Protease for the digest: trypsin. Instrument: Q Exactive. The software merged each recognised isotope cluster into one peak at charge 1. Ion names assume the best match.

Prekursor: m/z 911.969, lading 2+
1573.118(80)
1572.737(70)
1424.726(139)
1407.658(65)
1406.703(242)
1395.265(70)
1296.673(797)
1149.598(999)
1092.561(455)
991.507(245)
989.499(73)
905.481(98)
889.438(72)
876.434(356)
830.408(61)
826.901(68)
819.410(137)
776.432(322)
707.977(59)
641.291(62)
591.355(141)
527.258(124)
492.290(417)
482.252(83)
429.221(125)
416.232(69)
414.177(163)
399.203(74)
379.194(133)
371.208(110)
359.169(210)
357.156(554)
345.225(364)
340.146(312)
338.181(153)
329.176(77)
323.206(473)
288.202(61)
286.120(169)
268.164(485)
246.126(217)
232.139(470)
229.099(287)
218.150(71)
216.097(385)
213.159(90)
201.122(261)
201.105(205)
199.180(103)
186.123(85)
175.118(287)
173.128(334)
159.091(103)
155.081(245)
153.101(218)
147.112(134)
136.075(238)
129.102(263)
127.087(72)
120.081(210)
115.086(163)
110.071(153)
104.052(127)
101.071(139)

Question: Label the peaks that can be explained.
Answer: 175.118 is y1, 232.139 is y2, 345.225 is y3, 492.290 is y4, 591.355 is y5, 776.432 is y7, 991.507 is y9, 1092.561 is y10, 1149.598 is y11, 1296.673 is y12, 1424.726 is y13, 826.901 is y15++, 268.164 is b3, 399.203 is b4, 527.258 is b5, 1406.703 is y13-H2O, 153.101 is b2-H2O, 371.208 is a4, 127.087 is int(GP-CO), 155.081 is int(GP), 201.105 is int(PM-CO), 216.097 is int(SQ), 229.099 is int(PM), 286.120 is int(GPM), 357.156 is int(PMQ), 414.177 is int(GPMQ), 101.071 is Q immonium, 104.052 is M immonium, 120.081 is F immonium

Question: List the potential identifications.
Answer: LGPMQFGTSQGQVFLGR 99%

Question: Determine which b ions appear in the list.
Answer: b3, b4 and b5.

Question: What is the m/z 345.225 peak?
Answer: The annotation at m/z 345.225 is y3, which stands for the last 3 residues (LGR), charge 1+.